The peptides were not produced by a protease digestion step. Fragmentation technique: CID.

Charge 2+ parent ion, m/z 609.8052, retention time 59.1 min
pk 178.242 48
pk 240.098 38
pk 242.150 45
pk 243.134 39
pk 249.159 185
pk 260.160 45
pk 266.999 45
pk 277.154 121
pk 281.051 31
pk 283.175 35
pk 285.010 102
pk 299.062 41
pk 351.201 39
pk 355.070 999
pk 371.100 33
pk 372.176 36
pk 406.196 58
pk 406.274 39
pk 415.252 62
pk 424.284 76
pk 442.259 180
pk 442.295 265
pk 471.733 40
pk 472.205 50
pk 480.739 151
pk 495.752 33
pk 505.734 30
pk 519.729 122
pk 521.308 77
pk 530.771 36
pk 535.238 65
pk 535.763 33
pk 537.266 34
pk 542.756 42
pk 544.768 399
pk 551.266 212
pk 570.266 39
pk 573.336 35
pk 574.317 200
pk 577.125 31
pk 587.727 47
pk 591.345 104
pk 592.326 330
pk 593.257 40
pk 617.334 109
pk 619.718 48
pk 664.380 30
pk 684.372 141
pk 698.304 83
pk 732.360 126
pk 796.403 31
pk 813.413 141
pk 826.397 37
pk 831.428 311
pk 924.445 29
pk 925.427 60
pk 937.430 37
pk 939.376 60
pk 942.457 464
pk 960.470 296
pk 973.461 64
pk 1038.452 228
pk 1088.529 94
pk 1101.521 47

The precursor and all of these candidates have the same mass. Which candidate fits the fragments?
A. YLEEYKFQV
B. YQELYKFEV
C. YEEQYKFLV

Best fit: A

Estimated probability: 0.99
Matched peaks: y_4 (521.308) | y_5 (684.372) | y_6 (813.413) | y_7 (942.457) | y_7^2 (471.733) | b_2 (277.154) | b_3 (406.196) | b_4 (535.238) | b_5 (698.304) | b_6 (826.397) | b_7 (973.461) | b_8 (1101.521) | b_8^2 (551.266) | y_7-H2O (924.445) | y_7-NH3 (925.427) | b_8-NH3^2 (542.756) | a_2 (249.159) | int LEE (372.176)
Likely interfering peptide: KLM[Oxidation]DLDVEQL [z=2] - y_2 (260.160) | b_5 (617.334) | b_6 (732.360) | b_7 (831.428) | b_8 (960.470) | b_9 (1088.529)